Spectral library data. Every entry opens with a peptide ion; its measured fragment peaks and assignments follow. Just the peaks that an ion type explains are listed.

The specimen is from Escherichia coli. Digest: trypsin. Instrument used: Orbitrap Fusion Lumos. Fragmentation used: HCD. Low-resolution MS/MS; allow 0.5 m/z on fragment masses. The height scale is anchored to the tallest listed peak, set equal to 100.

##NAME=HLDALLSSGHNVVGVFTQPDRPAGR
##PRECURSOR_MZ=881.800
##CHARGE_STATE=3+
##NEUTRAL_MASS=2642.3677
idx,M/Z,norm. int.,Annotation
1,110.2,44.61,imm(H)
2,152.1,90.70,y3++
3,175.1,60.40,y1
4,223.2,100.00,a2
5,251.2,84.83,b2
6,278.8,38.41,y5++
7,348.2,28.20,b3-H2O
8,366.2,42.60,b3
9,400.3,40.65,y4
10,437.3,39.24,b4
11,550.3,27.53,b5
12,556.4,38.41,y5
13,573.5,34.47,b11++
14,663.4,17.90,b6
15,701.3,17.83,b14++
16,865.6,21.99,b17-H2O++
17,947.6,20.79,y18++
18,991.2,63.02,y19++
19,1047.8,63.50,y20++
20,1104.3,24.86,y21++
21,1140.0,53.39,y22++
22,1197.5,93.23,y23++
23,1254.0,23.38,y24++
Confidence: high, 99%

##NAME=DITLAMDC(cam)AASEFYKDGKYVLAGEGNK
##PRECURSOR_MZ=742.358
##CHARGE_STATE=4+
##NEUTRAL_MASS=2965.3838
idx,M/Z,norm. int.,Annotation
1,120.4,12.54,imm(F)
2,136.4,12.39,imm(Y)
3,201.4,100.00,a2
4,229.3,29.05,b2
5,244.3,7.04,y2-NH3
6,301.4,8.17,y3-NH3
7,312.3,29.98,b3-H2O
8,318.3,16.74,y3
9,330.4,22.49,b3
10,425.4,12.66,b4-H2O
11,447.4,10.66,y4
12,504.4,19.47,y5
13,575.5,21.73,y6
14,659.6,6.62,y18+++
15,688.5,22.62,y7
16,689.5,8.45,y7 isotope
17,771.7,9.50,y14++
18,787.6,11.18,y8
19,818.8,8.89,y22+++
20,842.5,7.93,y23+++
21,845.4,12.72,y15++
22,950.6,12.24,y9
23,951.6,7.07,y9 isotope
24,988.8,30.49,y18++
25,1024.2,18.01,y19++
26,1104.4,15.61,y20++
27,1135.7,7.15,y11
28,1161.9,23.73,y21++
29,1262.9,7.48,y23++
Confidence: fairly high, 90%

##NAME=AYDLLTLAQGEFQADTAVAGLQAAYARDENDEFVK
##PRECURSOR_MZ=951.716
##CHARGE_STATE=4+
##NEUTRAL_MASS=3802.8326
idx,M/Z,norm. int.,Annotation
1,120.1,74.07,imm(F)
2,129.2,24.80,y1-H2O
3,136.1,42.29,imm(Y)
4,147.2,31.99,y1
5,207.1,32.17,a2
6,229.2,30.62,y2-NH3
7,246.4,36.45,y2
8,350.1,84.00,b3
9,393.3,23.30,y3
10,435.3,23.76,a4
11,445.3,26.53,b4-H2O
12,463.2,40.27,b4
13,522.3,26.78,y4
14,576.4,28.89,b5
15,659.4,46.44,b6-H2O
16,677.4,24.95,b6
17,761.8,24.33,y21+++ or b14++
18,764.5,26.14,y13++
19,913.7,100.00,y16++
20,948.8,53.46,y17++
21,998.8,76.42,y18++
22,1034.2,58.98,y19++
23,1084.9,33.23,y20++
24,1142.3,45.36,y21++
25,1177.7,56.83,y22++
Confidence: high, 99%

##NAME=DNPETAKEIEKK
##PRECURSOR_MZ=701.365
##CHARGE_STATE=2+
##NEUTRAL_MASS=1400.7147
idx,M/Z,norm. int.,Annotation
1,129.2,81.29,y1-H2O
2,147.1,29.88,y1
3,212.1,9.82,b2-H2O
4,230.1,20.59,b2
5,257.2,12.77,y2-H2O
6,258.2,15.34,y2-NH3
7,275.2,57.21,y2
8,517.4,10.59,y4
9,538.3,9.26,y9++
10,587.1,100.00,y10++
11,644.0,12.26,y11++
12,646.4,10.74,y5
13,692.6,15.62,p-H2O++
14,845.5,11.75,y7
15,946.6,24.24,y8
16,947.6,13.74,y8 isotope
17,1172.7,16.14,y10
18,1173.7,11.60,y10 isotope
Confidence: high, 99%